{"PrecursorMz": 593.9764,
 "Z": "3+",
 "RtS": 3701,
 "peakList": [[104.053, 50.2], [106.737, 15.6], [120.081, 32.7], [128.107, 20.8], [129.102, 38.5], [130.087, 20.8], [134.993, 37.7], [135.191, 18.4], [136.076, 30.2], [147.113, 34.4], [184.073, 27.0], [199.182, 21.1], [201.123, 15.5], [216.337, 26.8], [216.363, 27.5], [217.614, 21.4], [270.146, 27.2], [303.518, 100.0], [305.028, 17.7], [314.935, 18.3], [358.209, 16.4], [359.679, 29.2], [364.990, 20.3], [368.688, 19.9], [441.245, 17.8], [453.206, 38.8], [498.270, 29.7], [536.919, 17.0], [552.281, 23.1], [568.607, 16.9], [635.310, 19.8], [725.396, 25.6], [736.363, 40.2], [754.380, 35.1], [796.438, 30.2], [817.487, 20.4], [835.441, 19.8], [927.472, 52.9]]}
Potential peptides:
- HDTVVTTVMANIGFFK (0.99)
Modifications: none | Formula: C81H126N20O23S | Precursor mass error: +2.7 ppm | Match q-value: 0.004 | Protein match: Phosphoglucosamine mutase (glmM, A0ABT6T9H8) | Residues: 277-292 | Measured neutral mass: 1778.907 Da
Identified fragments: y8 (927.472), immonium M (104.053), b7-H2O (736.363), b4 (453.206), y1-H2O (129.102), b7 (754.380), y1 (147.113), immonium F (120.081), y7 (796.438), y4 (498.270), y6 (725.396), b5 (552.281), y1-NH3 (130.087), b7-H2O²⁺ (368.688), b8-H2O (835.441), b6-H2O (635.310), y3 (441.245), int. TV (201.123)

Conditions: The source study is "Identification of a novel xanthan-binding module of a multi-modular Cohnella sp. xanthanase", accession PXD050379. Species: Cohnella sp. Experimental condition: strain: 56 VKM B-36720; genome: JAZDQE000000000; material: culture supernatant (secretome); extract: in-gel tryptic digest. Peptides were generated by digestion with trypsin. Instrument and fragmentation method: Q Exactive HF, HCD.